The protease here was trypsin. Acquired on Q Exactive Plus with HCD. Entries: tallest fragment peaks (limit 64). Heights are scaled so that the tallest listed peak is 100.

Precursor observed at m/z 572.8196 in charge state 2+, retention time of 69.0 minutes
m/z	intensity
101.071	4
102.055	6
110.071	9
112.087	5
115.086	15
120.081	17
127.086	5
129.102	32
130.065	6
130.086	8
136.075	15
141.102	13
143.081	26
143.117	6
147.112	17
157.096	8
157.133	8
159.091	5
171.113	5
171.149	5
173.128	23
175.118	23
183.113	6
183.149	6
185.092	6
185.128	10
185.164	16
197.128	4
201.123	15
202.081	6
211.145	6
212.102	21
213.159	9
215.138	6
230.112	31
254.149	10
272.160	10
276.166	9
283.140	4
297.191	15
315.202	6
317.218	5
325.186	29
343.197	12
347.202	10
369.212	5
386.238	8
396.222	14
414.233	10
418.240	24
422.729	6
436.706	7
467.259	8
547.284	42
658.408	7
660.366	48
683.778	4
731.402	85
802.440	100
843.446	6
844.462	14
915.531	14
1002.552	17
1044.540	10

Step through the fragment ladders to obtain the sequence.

The precursor has m/z 572.8196 and charge 2+, which gives a neutral mass of 1143.625 Da.

The y-ion series, read from the C-terminus, with a start of 19.018 (water plus a proton):
y1 175.118: +156.100 = R
y2 276.166: +101.048 = T
y3 347.202: +71.036 = A
y4 418.240: +71.038 = A
y5 547.284: +129.044 = E
y6 660.366: +113.082 = L/I
y7 731.402: +71.036 = A
y8 802.440: +71.038 = A
y9 915.531: +113.091 = L/I
y10 1002.552: +87.021 = S
Going from the last y ion to the whole peptide (MH+): 142.08 = possibly A + A

b ions in order from the N-terminus, measured from a proton (1.007):
b2 143.081: +142.074 = possibly A + A
b3 230.112: +87.031 = S
b4 343.197: +113.085 = L/I
b5 414.233: +71.036 = A

That gives [142.074 Da]SLAALEAATR; these steps do not settle the rest. L = Leu or Ile.

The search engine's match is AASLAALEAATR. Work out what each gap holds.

142.074: AA, 142.074 by calculation
Its calculated mass is 1143.625 Da, and the precursor gives 1143.625.

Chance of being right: 99%
Ions assigned:
175.118 → y(1)
276.166 → y(2)
347.202 → y(3)
418.240 → y(4)
547.284 → y(5)
660.366 → y(6)
731.402 → y(7)
802.440 → y(8)
915.531 → y(9)
1002.552 → y(10)
143.081 → b(2)
230.112 → b(3)
343.197 → b(4)
414.233 → b(5)
212.102 → b(3)-H2O
325.186 → b(4)-H2O
396.222 → b(5)-H2O
467.259 → b(6)-H2O
115.086 → a(2)
315.202 → a(4)
386.238 → a(5)
157.133 → internal-LA-CO
173.128 → internal-SL-CO
183.113 → internal-SL-H2O
185.128 → internal-LA
201.123 → internal-SL
254.149 → internal-ASL-H2O
272.160 → internal-ASL
102.055 → imm(E)
112.087 → imm(R-NH3)